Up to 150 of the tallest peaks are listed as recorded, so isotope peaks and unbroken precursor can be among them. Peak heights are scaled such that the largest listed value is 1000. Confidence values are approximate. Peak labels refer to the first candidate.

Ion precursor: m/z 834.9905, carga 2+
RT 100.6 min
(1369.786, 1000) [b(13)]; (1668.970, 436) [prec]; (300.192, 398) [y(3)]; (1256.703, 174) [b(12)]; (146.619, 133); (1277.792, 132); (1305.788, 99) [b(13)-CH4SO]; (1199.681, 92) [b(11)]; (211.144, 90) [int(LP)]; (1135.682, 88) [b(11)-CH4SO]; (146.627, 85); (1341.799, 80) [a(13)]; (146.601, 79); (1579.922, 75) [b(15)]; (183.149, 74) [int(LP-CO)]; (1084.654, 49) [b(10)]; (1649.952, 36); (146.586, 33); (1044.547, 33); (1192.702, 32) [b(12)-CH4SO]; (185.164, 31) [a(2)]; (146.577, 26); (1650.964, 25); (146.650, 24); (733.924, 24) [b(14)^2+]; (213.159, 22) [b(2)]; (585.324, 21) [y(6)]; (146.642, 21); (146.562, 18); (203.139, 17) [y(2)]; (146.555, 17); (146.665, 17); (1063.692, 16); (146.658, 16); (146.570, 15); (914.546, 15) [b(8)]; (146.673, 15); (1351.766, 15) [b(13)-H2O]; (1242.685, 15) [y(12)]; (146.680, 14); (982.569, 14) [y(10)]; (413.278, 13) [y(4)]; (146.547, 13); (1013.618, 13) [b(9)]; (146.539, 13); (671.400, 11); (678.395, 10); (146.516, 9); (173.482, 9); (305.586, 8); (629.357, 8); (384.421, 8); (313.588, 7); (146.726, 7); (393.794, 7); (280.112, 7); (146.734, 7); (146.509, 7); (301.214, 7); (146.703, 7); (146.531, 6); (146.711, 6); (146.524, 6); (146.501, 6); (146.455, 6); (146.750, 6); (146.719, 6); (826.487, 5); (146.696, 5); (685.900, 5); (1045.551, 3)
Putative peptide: VLLTM(+15.99)IARVADGLPLA
Confidence: 0.99
Runners-up: none
Modified residues: oxidation on M5
Chemical formula: C75H133N19O21S
Monoisotopic mass: 1667.9644 Da
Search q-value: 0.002
Measured neutral mass: 1667.966 Da
Order not shown by the fragments: V1-L2, L3-T4, M5-I6, A7-R8

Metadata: Biological source: Homo sapiens. Experimental condition: run type: fraction series; strain: SK-N-MC expressing HLA-A*02:01; material: cells; health: Ewing sarcoma; treatment: untreated; extract: HLA class I peptides (bb7.2 immunoprecipitation); fraction: 4. Protease treatment was omitted before the peptides were measured. Source instrument: Orbitrap Fusion.